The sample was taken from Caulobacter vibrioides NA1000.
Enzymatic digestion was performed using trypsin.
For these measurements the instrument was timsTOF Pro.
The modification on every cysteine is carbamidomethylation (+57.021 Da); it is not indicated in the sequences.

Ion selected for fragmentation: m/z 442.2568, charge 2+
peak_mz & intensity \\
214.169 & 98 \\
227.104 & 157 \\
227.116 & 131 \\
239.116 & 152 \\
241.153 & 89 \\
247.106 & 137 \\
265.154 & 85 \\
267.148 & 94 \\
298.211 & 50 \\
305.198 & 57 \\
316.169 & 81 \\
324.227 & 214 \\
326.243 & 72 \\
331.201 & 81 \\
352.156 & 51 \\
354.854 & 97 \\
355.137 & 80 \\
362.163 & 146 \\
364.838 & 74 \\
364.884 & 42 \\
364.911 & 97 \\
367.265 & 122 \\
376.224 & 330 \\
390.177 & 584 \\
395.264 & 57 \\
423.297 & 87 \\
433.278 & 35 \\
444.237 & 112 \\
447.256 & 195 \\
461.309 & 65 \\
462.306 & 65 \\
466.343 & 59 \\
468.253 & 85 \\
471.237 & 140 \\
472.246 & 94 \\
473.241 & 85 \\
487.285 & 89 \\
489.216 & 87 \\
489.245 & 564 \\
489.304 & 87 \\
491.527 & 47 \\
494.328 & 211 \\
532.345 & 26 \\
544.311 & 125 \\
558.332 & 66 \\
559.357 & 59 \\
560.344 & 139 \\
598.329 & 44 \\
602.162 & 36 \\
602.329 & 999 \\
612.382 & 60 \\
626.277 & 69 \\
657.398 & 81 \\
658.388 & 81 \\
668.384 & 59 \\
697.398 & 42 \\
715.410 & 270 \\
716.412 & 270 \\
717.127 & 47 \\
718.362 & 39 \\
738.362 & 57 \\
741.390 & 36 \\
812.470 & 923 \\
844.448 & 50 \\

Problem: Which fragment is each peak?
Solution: 227.116 = y2+ +AH; 390.177 = y3+ +Y; 489.245 = y4+ +V; 602.329 = y5+ +I; 715.410 = y6+ +L; 812.470 = y7+ +P; 395.264 = b4+; 494.328 = b5+ +V; 657.398 = b6+ +Y; 471.237 = y4-H2O+; 324.227 = PLI internal; 326.243 = LIV internal; 376.224 = IVY internal; 423.297 = PLIV internal; 489.304 = LIVY internal

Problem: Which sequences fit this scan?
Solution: APLIVYAH
Posterior probability: 99%